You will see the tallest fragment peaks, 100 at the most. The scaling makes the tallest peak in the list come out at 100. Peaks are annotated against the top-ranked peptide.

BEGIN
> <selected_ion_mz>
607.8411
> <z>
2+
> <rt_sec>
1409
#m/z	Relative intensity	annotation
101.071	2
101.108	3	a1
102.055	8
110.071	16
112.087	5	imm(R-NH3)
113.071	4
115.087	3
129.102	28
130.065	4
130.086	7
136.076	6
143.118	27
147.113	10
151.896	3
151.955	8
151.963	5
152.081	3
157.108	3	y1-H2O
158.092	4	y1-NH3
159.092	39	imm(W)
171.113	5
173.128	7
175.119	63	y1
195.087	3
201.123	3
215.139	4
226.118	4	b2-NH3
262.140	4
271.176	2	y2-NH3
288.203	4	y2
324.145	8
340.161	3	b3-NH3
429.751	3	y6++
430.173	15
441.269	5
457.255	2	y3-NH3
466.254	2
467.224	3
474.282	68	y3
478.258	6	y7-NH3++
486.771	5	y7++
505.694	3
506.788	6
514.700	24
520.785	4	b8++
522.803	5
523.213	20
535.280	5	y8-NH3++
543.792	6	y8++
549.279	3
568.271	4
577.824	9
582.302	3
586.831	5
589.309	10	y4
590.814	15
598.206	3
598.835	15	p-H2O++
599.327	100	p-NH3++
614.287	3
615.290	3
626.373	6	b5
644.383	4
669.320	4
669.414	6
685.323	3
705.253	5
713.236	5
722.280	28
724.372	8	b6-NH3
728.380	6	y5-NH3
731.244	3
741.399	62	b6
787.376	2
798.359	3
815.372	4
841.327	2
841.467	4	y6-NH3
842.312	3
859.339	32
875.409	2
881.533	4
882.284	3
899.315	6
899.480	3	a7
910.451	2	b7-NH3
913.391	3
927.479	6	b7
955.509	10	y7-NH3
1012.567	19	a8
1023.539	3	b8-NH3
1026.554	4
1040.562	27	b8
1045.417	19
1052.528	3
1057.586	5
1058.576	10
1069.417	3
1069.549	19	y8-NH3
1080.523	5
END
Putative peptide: KNNLRDWLR 99%
Modified residues: none
Error: -0.3 ppm
Backbone bonds with an ion: 7 of 8
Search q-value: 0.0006
Observed mass: 1213.668 Da
Stretches of unproven order: L4-R5

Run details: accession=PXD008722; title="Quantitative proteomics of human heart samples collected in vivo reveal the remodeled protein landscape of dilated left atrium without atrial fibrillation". Sample origin: Homo sapiens. Recorded for this sample: material: right atrium biopsy; clinical group: mitral valve regurgitation; fraction: 5. Peptides were produced with trypsin as the protease. Note that the data were acquired on Q Exactive with HCD fragmentation.